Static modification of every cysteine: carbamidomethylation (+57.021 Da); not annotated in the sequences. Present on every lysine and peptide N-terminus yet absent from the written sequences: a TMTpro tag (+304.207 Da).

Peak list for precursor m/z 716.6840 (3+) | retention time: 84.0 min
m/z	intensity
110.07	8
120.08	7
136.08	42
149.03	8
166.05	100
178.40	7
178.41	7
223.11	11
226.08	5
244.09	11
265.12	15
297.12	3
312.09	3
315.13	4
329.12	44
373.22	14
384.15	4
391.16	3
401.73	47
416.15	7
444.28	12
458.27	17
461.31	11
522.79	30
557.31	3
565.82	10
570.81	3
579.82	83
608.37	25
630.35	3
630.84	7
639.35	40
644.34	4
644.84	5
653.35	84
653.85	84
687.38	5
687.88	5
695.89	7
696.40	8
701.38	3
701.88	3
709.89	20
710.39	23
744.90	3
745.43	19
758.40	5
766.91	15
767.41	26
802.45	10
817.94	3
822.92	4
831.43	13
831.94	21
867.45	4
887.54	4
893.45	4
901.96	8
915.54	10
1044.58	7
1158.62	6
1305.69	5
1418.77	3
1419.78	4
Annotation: y1 +M(ox) = 166.05 | y2 +Y = 329.12 | y3 +S = 416.15 | b2 +GV = 461.31 | b3 +F = 608.37 | b4 +H = 745.43 | b4^2 = 373.22 | b5 +G = 802.45 | b5^2 = 401.73 | b6 +I = 915.54 | b6^2 = 458.27 | b7 +E = 1044.58 | b7^2 = 522.79 | b8 +N = 1158.62 | b8^2 = 579.82 | b9 +F = 1305.69 | b9^2 = 653.35 | b10 +I = 1418.77 | b10^2 = 709.89 | b11^2 +N = 766.91 | b12^2 +E = 831.43 | y2-64 = 265.12 | b8-18^2 = 570.81 | b9-18^2 = 644.34 | b9-17^2 = 644.84 | b10-17^2 = 701.38 | b11-17^2 = 758.40 | b12-17^2 = 822.92 | b14-17^2 = 901.96 | a6 = 887.54 | internal EN-18 = 226.08 | internal EN = 244.09 | internal NEA-18 = 297.12 | internal NEA = 315.13 | internal ENF = 391.16 | immonium H = 110.07 | immonium F = 120.08 | immonium Y = 136.08 | b9^2+i = 653.85 | b10-17^2+i = 701.88 | b10^2+i = 710.39 | b11^2+i = 767.41 | b12^2+i = 831.94 | b10+i = 1419.78
Leading candidate: GVFHGIENFINEASYM(ox)
Certainty: very strong, 99%
Lower-ranked matches: none in contention
Modified residues: oxidation on M16
Elemental formula: C91[13C]7H143N21[15N]2O29S
Theoretical neutral mass: 2147.0318 Da
Share of listed intensity explained: 85%
Precursor neutral mass: 2147.030 Da
Peptide ends: one end was not made by the enzyme

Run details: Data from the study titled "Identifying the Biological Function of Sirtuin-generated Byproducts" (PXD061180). The specimen is from Homo sapiens. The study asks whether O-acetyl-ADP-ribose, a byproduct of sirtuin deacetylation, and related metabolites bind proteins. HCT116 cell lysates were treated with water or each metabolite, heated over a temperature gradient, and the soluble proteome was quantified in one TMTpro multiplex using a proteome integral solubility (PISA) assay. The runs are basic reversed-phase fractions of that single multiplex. Conditions of this sample: strain: HCT116; material: cell lysate; extract: soluble fraction after 48-58 °C heat gradient; multiplexed treatments: water control, O-acetyl-ADP-ribose, ADP-ribose, nicotinamide, NAD, AMP (1 mM each). The digesting enzyme was trypsin. Instrument = Orbitrap Fusion Lumos; fragmentation = HCD.